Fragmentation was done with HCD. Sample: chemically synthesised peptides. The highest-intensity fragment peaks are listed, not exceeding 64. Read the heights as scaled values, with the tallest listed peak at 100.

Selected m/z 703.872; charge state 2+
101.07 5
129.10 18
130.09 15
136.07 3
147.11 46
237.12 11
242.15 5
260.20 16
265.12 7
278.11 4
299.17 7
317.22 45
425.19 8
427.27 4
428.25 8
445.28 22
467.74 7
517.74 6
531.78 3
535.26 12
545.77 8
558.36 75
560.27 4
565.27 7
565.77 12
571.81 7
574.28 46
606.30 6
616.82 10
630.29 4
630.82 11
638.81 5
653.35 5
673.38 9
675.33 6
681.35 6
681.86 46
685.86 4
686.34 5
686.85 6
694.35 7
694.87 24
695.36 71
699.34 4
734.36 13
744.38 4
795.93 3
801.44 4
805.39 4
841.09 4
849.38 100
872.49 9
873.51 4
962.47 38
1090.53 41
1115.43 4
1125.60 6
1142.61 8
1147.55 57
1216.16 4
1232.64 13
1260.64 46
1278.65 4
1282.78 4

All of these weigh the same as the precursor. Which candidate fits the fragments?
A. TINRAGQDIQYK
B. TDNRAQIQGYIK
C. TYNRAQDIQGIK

Choice C, TYNRAQDIQGIK. Matched b and y ions per candidate: 4 for A, 7 for B and 24 for C.

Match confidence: firm
Peak assignments: 101.07: immonium Q; 129.10: y(1)-H2O; 130.09: y(1)-NH3; 136.07: immonium Y; 147.11: y(1); 237.12: a(2); 242.15: IQ internal; 260.20: y(2); 265.12: b(2); 278.11: YN internal; 299.17: IQG internal; 317.22: y(3); 425.19: b(7)^2; 427.27: y(4)-H2O; 428.25: y(4)-NH3; 445.28: y(4); 535.26: b(4); 545.77: b(9)^2; 558.36: y(5); 565.27: b(10)-H2O^2; 565.77: b(10)-NH3^2; 571.81: y(10)^2; 574.28: b(10)^2; 606.30: b(5); 630.82: b(11)^2; 653.35: y(11)^2; 673.38: y(6); 694.87: prec-H2O^2; 695.36: prec-NH3^2; 734.36: b(6); 801.44: y(7); 849.38: b(7); 872.49: y(8); 962.47: b(8); 1090.53: b(9); 1125.60: y(10)-NH3; 1142.61: y(10); 1147.55: b(10); 1232.64: a(11); 1260.64: b(11)